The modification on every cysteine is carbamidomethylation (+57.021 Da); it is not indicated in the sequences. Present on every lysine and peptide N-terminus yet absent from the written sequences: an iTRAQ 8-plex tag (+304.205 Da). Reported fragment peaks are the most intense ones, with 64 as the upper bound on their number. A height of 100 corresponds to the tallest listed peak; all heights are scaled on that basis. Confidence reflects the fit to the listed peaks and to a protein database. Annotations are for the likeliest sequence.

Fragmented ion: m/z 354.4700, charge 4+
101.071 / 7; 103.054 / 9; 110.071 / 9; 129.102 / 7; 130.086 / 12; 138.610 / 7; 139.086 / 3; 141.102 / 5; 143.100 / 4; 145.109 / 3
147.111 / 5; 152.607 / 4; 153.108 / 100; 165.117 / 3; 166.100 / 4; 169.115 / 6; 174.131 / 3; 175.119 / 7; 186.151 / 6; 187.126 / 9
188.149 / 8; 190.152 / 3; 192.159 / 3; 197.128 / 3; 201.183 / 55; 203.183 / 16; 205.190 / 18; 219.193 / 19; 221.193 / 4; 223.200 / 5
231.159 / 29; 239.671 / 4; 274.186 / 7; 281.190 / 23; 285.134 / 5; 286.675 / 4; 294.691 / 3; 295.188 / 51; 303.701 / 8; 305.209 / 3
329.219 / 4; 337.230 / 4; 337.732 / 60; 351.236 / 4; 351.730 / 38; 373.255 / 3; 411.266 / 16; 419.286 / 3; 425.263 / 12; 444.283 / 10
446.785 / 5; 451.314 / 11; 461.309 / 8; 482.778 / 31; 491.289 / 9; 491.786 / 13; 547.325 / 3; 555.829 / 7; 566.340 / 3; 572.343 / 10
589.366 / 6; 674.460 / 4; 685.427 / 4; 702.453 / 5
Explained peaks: y1 +K (451.314), b3 +GAR (589.366), b3(2+) (295.188), b4 +I (702.453), b4(2+) (351.730), b6(2+) +DF (482.778), b3-NH3 (572.343), b3-NH3(2+) (286.675), b4-NH3 (685.427), a4 (674.460), tag ion (305.209)
Ranked matches:
  GARIDFK (60%)

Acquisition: The digestion used trypsin. Instrument of acquisition: Q Exactive.